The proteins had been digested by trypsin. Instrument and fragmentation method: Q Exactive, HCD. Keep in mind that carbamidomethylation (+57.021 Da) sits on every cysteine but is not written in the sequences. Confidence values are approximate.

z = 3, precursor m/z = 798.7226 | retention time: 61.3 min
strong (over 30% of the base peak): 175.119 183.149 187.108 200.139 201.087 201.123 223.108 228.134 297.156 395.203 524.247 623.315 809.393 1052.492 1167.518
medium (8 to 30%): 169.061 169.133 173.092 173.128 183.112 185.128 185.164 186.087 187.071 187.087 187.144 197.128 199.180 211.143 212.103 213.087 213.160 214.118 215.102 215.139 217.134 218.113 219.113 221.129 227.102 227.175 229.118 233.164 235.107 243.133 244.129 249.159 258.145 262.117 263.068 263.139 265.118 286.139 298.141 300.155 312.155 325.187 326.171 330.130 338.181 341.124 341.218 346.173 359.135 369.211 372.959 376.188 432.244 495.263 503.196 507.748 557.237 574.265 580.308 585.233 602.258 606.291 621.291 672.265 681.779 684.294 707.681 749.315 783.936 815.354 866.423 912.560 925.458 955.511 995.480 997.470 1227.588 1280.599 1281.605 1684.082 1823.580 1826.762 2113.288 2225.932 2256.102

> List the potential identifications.
AEMNGVVNLSVLDGWWVEGYR (0.99)

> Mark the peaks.
175.119 = y1 | 338.181 = y2 | 395.203 = y3 | 524.247 = y4 | 623.315 = y5 | 809.393 = y6 | 995.480 = y7 | 1052.492 = y8 | 1167.518 = y9 | 1280.599 = y10 | 201.087 = b2 | 503.196 = b5 | 602.258 = b6 | 606.291 = y5-NH3 | 585.233 = b6-NH3 | 684.294 = b7-NH3 | 997.470 = b10-H2O | 173.092 = a2 | 574.265 = a6 | 169.061 = EG-H2O internal | 173.128 = LS-CO internal | 183.112 = LS-H2O internal | 185.164 = VL-CO internal | 187.071 = EG internal | 187.108 = SV internal | 200.139 = NL-CO internal | 201.123 = LS internal | 213.160 = VL internal | 214.118 = VN internal | 228.134 = NL internal | 229.118 = LD internal | 286.139 = LDG internal | 359.135 = DGW internal | 1281.605 = y10 M+1